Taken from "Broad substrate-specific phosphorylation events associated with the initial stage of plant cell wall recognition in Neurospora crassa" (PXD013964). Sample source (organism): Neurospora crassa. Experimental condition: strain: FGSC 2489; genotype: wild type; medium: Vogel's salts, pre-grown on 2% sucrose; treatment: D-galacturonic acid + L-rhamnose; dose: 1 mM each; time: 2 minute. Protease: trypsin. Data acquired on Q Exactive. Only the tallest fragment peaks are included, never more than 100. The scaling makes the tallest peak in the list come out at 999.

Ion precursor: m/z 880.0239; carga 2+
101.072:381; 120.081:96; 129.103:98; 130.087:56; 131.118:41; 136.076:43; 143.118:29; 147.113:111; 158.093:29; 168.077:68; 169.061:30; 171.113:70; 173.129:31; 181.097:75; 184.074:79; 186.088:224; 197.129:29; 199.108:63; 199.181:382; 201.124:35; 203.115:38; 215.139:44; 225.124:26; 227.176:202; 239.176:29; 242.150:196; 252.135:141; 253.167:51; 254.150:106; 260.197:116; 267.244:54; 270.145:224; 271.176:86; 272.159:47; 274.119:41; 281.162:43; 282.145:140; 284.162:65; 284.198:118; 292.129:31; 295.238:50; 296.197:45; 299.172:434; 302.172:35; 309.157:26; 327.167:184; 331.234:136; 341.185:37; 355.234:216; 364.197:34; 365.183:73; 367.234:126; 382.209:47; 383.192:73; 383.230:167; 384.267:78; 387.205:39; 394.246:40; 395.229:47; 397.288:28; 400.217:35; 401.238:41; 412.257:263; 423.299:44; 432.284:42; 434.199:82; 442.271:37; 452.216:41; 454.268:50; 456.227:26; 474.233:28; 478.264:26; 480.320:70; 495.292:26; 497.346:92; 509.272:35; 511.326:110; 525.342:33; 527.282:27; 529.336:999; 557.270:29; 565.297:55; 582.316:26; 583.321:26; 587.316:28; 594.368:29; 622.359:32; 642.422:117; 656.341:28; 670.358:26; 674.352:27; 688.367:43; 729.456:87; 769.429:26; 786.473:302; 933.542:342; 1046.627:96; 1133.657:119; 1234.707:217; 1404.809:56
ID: LLQGITSLFGSLPTALK (almost certain)
Calculated monoisotopic mass: 1758.0291 Da
Precursor mass error: +2.3 ppm
Intensity explained: 73%
Bond coverage: 15 of 16
Source protein: Nonsense-mediated mRNA decay protein (NCU01939, Q7SDN4)
Observed mass: 1758.033 Da
Order not shown by the fragments: none
Fragment annotation:
101.072: immonium Q
120.081: immonium F
129.103: y1-H2O
130.087: y1-NH3
143.118: internal GI-CO
147.113: y1
158.093: internal QG-CO
171.113: internal GI
173.129: internal SL-CO
181.097: internal PT-H2O
186.088: internal QG
197.129: internal IT-H2O
199.108: internal PT
199.181: a2
201.124: internal SL
215.139: internal IT
227.176: b2
242.150: internal LQ
252.135: internal PTA-H2O
254.150: internal GIT-H2O
260.197: y2
270.145: internal PTA
272.159: internal GIT
274.119: internal FGS-H2O
284.162: internal ITS-H2O
292.129: internal FGS
299.172: internal LQG
302.172: internal ITS
331.234: y3
355.234: b3
383.230: internal LPTA
394.246: b4-H2O
395.229: b4-NH3
400.217: internal QGIT
412.257: b4
432.284: y4
497.346: a5
511.326: y5-H2O
525.342: b5
529.336: y5
642.422: y6
729.456: y7
786.473: y8
933.542: y9
1046.627: y10
1133.657: y11
1234.707: y12
1404.809: y14